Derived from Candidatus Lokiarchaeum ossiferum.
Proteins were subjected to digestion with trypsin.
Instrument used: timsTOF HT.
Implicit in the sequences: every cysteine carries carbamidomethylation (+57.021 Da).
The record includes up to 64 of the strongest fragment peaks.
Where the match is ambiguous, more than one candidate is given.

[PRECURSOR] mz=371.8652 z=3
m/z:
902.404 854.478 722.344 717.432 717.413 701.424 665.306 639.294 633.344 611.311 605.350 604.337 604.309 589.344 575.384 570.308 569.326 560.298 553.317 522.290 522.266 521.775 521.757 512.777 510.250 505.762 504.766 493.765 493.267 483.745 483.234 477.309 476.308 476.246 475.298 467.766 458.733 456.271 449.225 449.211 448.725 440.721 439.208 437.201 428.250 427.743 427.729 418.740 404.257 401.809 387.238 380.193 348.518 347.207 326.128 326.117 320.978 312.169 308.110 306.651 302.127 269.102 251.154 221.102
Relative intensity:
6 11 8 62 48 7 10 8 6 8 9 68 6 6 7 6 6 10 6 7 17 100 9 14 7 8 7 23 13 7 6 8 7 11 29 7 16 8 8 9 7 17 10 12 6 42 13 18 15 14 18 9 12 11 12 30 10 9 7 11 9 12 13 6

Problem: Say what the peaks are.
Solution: 521.775 (y9++), 604.337 (y5), 717.432 (y6), 427.743 (y7++), 475.298 (y4), 387.238 (y3-NH3), 418.740 (y7-H2O++), 404.257 (y3), 512.777 (y9-H2O++), 493.267 (y8++), 326.128 (int. GMH), 854.478 (y7), 439.208 (int. GMHL), 380.193 (int. HLE), 639.294 (b6), 510.250 (b5)

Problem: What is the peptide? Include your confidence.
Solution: AGMHLEATRK (prob. 99%)